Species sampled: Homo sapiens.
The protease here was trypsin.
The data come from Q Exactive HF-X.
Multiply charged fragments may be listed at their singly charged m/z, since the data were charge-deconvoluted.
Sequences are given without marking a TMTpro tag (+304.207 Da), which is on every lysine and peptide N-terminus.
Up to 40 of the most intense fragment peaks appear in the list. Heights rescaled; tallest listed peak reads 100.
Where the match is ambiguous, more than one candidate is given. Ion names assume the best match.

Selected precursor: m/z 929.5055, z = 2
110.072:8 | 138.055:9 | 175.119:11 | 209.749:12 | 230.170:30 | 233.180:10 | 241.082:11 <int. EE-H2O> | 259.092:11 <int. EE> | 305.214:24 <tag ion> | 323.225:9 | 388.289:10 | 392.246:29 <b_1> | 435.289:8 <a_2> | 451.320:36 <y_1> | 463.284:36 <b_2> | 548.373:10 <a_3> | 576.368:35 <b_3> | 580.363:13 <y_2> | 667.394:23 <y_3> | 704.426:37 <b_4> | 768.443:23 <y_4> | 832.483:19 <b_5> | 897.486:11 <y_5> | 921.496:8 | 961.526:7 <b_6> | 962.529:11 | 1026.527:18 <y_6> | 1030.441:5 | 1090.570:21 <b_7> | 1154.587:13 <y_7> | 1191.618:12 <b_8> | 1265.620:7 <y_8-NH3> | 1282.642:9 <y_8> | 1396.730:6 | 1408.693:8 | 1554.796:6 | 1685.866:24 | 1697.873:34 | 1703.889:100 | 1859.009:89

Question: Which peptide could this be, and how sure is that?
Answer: SALQQEETSEK
Estimated probability: 99%

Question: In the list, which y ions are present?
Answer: y1, y2, y3, y4, y5, y6, y7 and y8.